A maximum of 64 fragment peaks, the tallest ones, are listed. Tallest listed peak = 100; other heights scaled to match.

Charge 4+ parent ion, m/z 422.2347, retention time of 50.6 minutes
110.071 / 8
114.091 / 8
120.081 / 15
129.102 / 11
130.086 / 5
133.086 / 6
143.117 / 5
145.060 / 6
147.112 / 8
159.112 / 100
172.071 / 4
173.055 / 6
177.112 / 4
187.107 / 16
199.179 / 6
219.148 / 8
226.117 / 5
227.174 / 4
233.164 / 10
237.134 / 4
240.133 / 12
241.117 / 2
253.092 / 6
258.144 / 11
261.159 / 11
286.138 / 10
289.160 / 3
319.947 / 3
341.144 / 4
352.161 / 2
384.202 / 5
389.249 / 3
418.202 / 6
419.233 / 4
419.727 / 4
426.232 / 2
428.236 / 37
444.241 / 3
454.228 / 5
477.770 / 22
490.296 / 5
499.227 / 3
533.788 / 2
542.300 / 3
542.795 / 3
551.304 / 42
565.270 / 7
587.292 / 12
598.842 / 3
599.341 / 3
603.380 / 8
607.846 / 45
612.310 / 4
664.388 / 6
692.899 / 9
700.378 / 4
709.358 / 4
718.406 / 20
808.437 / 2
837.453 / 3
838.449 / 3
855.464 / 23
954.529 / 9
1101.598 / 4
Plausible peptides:
* SVN[+0.9840]GIIFVHDLTNKK [99%]
Modifications: deamidation on N3
Molecular formula: C76H124N20O23
Calculated mass: 1684.9148 Da
Precursor mass error: -3.0 ppm
Bond coverage: 12 of 14
Neutral mass: 1684.910 Da
Order not fixed by the main ion series: S1-V2, N13-K14
Explained peaks: 110.071 (immonium H), 120.081 (immonium F), 129.102 (y(1)-H2O), 130.086 (y(1)-NH3), 145.060 (int. N[+0.9840]G-CO), 147.112 (y(1)), 159.112 (a(2)), 173.055 (int. N[+0.9840]G), 187.107 (b(2)), 199.179 (int. II-CO), 227.174 (int. II), 233.164 (int. IF-CO), 237.134 (int. VH), 253.092 (int. HD), 261.159 (int. IF), 286.138 (int. N[+0.9840]GI), 341.144 (b(4)-H2O), 352.161 (int. VHD), 384.202 (int. FVH), 389.249 (y(3)), 419.233 (y(7)-H2O^2), 419.727 (y(7)-NH3^2), 428.236 (y(7)^2), 454.228 (b(5)-H2O), 477.770 (y(8)^2), 490.296 (y(4)), 499.227 (int. FVHD), 542.300 (y(9)-H2O^2), 542.795 (y(9)-NH3^2), 551.304 (y(9)^2), 598.842 (y(10)-H2O^2), 599.341 (y(10)-H2O^2 isotope), 603.380 (y(5)), 607.846 (y(10)^2), 664.388 (y(11)^2), 692.899 (y(12)^2), 718.406 (y(6)), 837.453 (y(7)-H2O), 838.449 (y(7)-H2O isotope), 855.464 (y(7)), 954.529 (y(8)), 1101.598 (y(9))

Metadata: Sample organism: Homo sapiens. Dissociation method: HCD.